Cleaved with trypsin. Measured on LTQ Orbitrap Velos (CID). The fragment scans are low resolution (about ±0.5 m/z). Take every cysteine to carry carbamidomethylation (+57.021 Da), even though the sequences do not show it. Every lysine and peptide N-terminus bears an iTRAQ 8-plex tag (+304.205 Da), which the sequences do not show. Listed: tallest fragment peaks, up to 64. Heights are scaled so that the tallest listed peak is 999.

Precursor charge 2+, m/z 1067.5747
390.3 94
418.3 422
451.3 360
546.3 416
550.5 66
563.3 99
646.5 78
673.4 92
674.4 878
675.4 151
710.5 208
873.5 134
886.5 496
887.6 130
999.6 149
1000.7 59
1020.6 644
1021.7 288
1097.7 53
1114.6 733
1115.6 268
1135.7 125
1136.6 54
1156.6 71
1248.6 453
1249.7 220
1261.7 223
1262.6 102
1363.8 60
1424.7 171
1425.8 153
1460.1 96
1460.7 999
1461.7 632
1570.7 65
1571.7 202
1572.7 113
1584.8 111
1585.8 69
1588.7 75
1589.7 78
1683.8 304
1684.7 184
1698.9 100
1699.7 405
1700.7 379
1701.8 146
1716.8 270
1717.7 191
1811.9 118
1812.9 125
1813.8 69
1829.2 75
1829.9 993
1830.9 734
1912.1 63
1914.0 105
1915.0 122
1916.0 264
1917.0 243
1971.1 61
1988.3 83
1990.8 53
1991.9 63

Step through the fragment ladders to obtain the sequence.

In neutral form, the 2+ precursor at m/z 1067.5747 has a mass of 2133.135 Da.

y ladder from the C-terminus, baseline water + proton = 19.018:
y1 451.3: +432.3 = K(+304.21)
y2 550.5: +99.2 = V
y3 710.5: +160.0 = C(+57.02)
y4 873.5: +163.0 = Y
y5 1020.6: +147.1 = F
y6 1135.7: +115.1 = D
y7 1248.6: +112.9 = L/I
y8 1363.8: +115.2 = D
y9 1460.7: +96.9 = P
y10 1588.7: +128.0 = Q
y11 1716.8: +128.1 = Q
Step from the last y ion to MH+: 417.3 = L/I with the terminal +304.21

b fragments, read from the N-terminus, starting with one proton (1.007):
b1 418.3: +417.3 = L/I with the terminal +304.21
b2 546.3: +128.0 = Q
b3 674.4: +128.1 = Q
b5 886.5: +212.1 = maybe D + P, or L/I + V; order not shown
b6 999.6: +113.1 = L/I
b7 1114.6: +115.0 = D
b8 1261.7: +147.1 = F
b9 1424.7: +163.0 = Y
b10 1584.8: +160.1 = C(+57.02)
b11 1683.8: +99.0 = V
What is left from the last b ion to MH+ less water: 432.3 = K(+304.21)

This spectrum was matched to IQQPDLDFYCVK, which has a computed mass of 2133.139 Da. Telling L from I takes more than these masses.

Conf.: 99%
Identified fragments: 390.3 a1, 418.3 b1, 451.3 y1, 546.3 b2, 550.5 y2, 646.5 a3, 673.4 y8-18^2, 674.4 b3, 675.4 b3 isotope, 710.5 y3, 873.5 y4, 886.5 b5, 887.6 b5 isotope, 999.6 b6, 1000.7 b6 isotope, 1020.6 y5, 1021.7 y5 isotope, 1097.7 b7-17, 1114.6 b7, 1115.6 b7 isotope, 1135.7 y6, 1136.6 y6 isotope, 1248.6 y7, 1249.7 y7 isotope, 1261.7 b8, 1262.6 b8 isotope, 1363.8 y8, 1424.7 b9, 1425.8 b9 isotope, 1460.7 y9, 1461.7 y9 isotope, 1570.7 y10-18, 1571.7 y10-17, 1572.7 y10-17 isotope, 1584.8 b10, 1585.8 b10 isotope, 1588.7 y10, 1589.7 y10 isotope, 1683.8 b11, 1684.7 b11 isotope, 1698.9 y11-18, 1716.8 y11, 1717.7 y11 isotope